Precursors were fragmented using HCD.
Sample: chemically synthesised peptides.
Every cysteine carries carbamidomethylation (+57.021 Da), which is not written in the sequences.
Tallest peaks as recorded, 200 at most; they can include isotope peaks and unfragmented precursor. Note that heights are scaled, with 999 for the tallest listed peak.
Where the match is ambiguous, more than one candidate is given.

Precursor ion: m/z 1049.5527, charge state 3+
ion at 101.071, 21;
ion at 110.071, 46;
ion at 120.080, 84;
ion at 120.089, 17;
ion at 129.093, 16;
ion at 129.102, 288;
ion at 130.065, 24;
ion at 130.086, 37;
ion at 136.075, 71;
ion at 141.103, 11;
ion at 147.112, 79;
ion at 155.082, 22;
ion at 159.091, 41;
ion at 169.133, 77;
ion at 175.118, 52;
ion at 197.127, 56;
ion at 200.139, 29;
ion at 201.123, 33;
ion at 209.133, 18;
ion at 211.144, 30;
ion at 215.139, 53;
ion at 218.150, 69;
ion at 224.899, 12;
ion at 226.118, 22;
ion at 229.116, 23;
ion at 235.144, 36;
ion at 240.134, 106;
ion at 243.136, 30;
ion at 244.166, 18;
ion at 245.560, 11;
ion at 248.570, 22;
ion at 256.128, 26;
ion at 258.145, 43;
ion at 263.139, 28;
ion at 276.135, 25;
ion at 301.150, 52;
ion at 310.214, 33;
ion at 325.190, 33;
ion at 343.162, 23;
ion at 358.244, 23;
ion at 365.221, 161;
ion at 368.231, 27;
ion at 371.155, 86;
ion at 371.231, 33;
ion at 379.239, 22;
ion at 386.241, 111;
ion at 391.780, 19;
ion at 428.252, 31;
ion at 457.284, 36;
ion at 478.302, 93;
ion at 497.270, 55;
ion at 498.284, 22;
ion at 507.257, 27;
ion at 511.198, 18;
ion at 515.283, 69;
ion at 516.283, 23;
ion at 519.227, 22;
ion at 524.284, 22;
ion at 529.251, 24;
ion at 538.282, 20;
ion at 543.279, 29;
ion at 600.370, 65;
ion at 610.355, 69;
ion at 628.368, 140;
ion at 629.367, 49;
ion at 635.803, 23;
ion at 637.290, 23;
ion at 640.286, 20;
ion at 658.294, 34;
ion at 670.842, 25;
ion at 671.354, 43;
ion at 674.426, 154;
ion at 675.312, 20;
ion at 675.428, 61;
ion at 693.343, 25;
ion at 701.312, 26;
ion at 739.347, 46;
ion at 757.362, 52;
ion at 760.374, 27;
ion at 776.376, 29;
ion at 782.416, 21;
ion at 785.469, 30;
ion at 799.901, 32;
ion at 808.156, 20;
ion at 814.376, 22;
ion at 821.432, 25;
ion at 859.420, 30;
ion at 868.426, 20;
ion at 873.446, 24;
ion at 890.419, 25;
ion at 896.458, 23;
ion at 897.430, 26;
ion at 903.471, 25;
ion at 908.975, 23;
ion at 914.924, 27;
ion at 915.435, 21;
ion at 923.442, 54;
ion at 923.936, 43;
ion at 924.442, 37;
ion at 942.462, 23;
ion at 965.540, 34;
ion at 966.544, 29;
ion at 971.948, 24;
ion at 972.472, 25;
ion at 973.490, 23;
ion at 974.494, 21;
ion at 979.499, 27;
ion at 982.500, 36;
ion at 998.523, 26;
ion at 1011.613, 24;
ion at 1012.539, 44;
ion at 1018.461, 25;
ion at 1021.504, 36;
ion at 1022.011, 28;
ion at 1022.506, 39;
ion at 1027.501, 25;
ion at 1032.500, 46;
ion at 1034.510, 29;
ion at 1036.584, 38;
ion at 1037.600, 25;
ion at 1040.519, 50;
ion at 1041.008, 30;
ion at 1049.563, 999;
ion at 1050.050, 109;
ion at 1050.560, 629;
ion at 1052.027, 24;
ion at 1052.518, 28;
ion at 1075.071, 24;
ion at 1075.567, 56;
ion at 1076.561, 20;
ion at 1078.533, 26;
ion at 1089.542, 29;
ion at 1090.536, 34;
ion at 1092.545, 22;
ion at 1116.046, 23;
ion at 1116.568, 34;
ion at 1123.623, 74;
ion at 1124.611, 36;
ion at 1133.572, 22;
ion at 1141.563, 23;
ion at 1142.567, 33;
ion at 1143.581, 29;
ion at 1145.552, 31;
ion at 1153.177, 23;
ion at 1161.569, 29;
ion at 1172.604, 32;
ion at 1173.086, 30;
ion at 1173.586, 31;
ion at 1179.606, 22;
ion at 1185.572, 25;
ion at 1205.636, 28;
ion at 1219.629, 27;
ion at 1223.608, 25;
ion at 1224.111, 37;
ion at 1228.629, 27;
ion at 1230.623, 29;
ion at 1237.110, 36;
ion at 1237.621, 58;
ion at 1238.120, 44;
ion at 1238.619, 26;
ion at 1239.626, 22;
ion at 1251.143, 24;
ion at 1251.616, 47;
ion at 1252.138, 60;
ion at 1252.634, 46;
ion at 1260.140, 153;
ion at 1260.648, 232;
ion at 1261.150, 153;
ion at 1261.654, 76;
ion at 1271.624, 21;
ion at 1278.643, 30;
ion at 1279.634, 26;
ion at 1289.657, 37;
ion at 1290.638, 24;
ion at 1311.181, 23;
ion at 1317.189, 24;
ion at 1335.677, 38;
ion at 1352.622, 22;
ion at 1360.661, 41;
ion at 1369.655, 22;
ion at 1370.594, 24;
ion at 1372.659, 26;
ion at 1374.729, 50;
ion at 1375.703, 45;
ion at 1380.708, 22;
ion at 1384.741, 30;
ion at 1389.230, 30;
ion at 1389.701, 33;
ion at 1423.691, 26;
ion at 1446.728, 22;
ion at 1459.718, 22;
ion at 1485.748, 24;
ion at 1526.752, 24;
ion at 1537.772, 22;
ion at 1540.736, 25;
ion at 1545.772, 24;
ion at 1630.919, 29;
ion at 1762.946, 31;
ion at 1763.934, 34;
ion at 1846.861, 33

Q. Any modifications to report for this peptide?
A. Negative.

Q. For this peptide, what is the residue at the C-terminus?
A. It is lysine (K).

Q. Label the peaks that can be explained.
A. 101.071 -> imm. Q | 110.071 -> imm. H | 120.080 -> imm. F | 129.102 -> y1-H2O | 130.086 -> y1-NH3 | 136.075 -> imm. Y | 147.112 -> y1 | 159.091 -> imm. W | 200.139 -> y2-H2O | 201.123 -> y2-NH3 | 215.139 -> a2 | 218.150 -> y2 | 243.136 -> b2 | 256.128 -> int PGT | 258.145 -> b5 2+ | 310.214 -> int PVI | 325.190 -> int QPV | 365.221 -> y3 | 371.155 -> int PGTD | 371.231 -> b3 | 386.241 -> int KGSL | 428.252 -> b4 | 457.284 -> int PVIF | 478.302 -> y4 | 497.270 -> b5-H2O | 515.283 -> b5 | 516.283 -> b5 13C | 600.370 -> a6 | 610.355 -> b6-H2O | 628.368 -> b6 | 629.367 -> b6 13C | 674.426 -> y6 | 675.428 -> y6 13C | 785.469 -> y7-NH3 | 821.432 -> b15-H2O 2+ | 873.446 -> y15-NH3 2+ | 965.540 -> y8 | 966.544 -> y8 13C | 998.523 -> b10 | 1036.584 -> y9 | 1075.071 -> y18 2+ | 1075.567 -> y18 2+ 13C | 1123.623 -> y10 | 1173.086 -> b21 2+ | 1173.586 -> b21 2+ 13C | 1237.110 -> b22 2+ | 1237.621 -> b22 2+ 13C | 1238.120 -> b22 2+ 13C2 | 1238.619 -> b22 2+ 13C3 | 1251.143 -> y22-H2O 2+ | 1251.616 -> y22-NH3 2+ | 1260.140 -> y22 2+ | 1260.648 -> y22 2+ 13C | 1261.150 -> y22 2+ 13C2 | 1261.654 -> y22 2+ 13C3 | 1374.729 -> y12 | 1384.741 -> b13 | 1762.946 -> y15 | 1763.934 -> y15 13C

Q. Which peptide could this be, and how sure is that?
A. LEKGSLPGTDWTVFQINHSAYQPVIFAK, probability 99%